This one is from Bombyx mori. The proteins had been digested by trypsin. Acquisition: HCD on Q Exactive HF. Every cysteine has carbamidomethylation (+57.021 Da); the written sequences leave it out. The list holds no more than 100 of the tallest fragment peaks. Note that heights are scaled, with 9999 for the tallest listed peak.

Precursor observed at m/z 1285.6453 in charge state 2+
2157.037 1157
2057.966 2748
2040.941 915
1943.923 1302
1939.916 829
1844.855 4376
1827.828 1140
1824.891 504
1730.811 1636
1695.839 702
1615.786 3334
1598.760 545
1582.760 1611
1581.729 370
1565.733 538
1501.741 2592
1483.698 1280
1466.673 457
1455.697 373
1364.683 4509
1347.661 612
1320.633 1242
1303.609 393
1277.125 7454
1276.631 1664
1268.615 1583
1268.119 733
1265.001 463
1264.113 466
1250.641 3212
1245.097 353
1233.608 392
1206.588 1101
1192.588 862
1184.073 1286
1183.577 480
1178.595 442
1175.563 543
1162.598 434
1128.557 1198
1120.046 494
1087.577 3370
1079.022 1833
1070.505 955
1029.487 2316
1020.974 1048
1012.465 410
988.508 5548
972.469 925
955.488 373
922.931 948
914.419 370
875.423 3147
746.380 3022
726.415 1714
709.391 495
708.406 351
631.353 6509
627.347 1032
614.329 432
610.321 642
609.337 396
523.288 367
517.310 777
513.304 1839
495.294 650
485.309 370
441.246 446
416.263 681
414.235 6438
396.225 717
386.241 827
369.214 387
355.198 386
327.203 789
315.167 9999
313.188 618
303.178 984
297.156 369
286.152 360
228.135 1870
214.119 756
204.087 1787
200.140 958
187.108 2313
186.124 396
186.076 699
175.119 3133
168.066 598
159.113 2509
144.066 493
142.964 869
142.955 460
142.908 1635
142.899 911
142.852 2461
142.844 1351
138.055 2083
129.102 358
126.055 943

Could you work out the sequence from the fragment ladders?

Precursor record: m/z 1285.6453 | charge 2+ | neutral mass 2569.276 Da.

y series from the C-terminal end, starting value H2O + H+ (19.018):
y1 175.119: +156.101 = R
y2 303.178: +128.059 = Q
y3 416.263: +113.085 = L/I
y4 517.310: +101.047 = T
y5 631.353: +114.043 = N
y6 746.380: +115.027 = D
y7 875.423: +129.043 = E
y8 988.508: +113.085 = L/I
y9 1087.577: +99.069 = V
y10 1250.641: +163.064 = Y
y11 1364.683: +114.042 = N
y12 1501.741: +137.058 = H
y13 1615.786: +114.045 = N
y14 1730.811: +115.025 = D
y15 1844.855: +114.044 = N
y16 1943.923: +99.068 = V
y17 2057.966: +114.043 = N
y18 2157.037: +99.071 = V
Subtracting the last y ion from MH+: 413.25 = a gap (residues unknown)

Series: b; read from: N-terminus; start: a proton (1.007):
b2 187.108: +186.101 = perhaps S + V (order unknown)
b3 315.167: +128.059 = Q
b4 414.235: +99.068 = V
b5 513.304: +99.069 = V
b6 627.347: +114.043 = N
b7 726.415: +99.068 = V
b9 955.488: +229.073 = perhaps D + N (order unknown)
b11 1206.588: +251.100 = perhaps H + N (order unknown)
b12 1320.633: +114.045 = N
b13 1483.698: +163.065 = Y
b14 1582.760: +99.062 = V
b15 1695.839: +113.079 = L/I
b16 1824.891: +129.052 = E
b17 1939.916: +115.025 = D

These singly charged ions give only part of the sequence: [186.101]QVVNVNDNHNYVLEDNTLQR. Any L could be I.

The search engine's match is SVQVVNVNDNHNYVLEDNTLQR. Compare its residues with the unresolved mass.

Gap 186.101 -> SV (186.100)
Its calculated mass is 2569.252 Da, and the precursor gives 2569.276.

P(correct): 0.99
Annotated peaks: 159.113 [a2], 175.119 [y1], 186.124 [int. VN-CO], 187.108 [b2], 200.140 [int. VQ-CO], 214.119 [int. VN], 228.135 [int. VQ], 286.152 [y2-NH3], 297.156 [b3-H2O], 303.178 [y2], 313.188 [int. VVN], 315.167 [b3], 327.203 [int. VQV], 386.241 [a4], 396.225 [b4-H2O], 414.235 [b4], 416.263 [y3], 441.246 [int. QVVN], 485.309 [a5], 495.294 [b5-H2O], 513.304 [b5], 517.310 [y4], 609.337 [b6-H2O], 610.321 [b6-NH3], 614.329 [y5-NH3], 627.347 [b6], 631.353 [y5], 708.406 [b7-H2O], 709.391 [b7-NH3], 726.415 [b7], 746.380 [y6], 875.423 [y7], 914.419 [y15-NH3(2+)], 922.931 [y15(2+)], 955.488 [b9], 972.469 [y16(2+)], 988.508 [y8], 1020.974 [y17-NH3(2+)], 1029.487 [y17(2+)], 1070.505 [y18-NH3(2+)], 1079.022 [y18(2+)], 1087.577 [y9], 1120.046 [y19-NH3(2+)], 1128.557 [y19(2+)], 1178.595 [a11], 1183.577 [y20-H2O(2+)], 1184.073 [y20-NH3(2+)], 1192.588 [y20(2+)], 1206.588 [b11], 1233.608 [y10-NH3], 1250.641 [y10], 1276.631 [precursor-H2O(2+)], 1277.125 [precursor-NH3(2+)], 1303.609 [b12-NH3], 1320.633 [b12], 1347.661 [y11-NH3], 1364.683 [y11], 1455.697 [a13], 1466.673 [b13-NH3], 1483.698 [b13], 1501.741 [y12], 1565.733 [b14-NH3], 1582.760 [b14], 1598.760 [y13-NH3], 1615.786 [y13], 1695.839 [b15], 1730.811 [y14], 1824.891 [b16], 1827.828 [y15-NH3], 1844.855 [y15], 1939.916 [b17], 1943.923 [y16], 2040.941 [y17-NH3], 2057.966 [y17], 2157.037 [y18]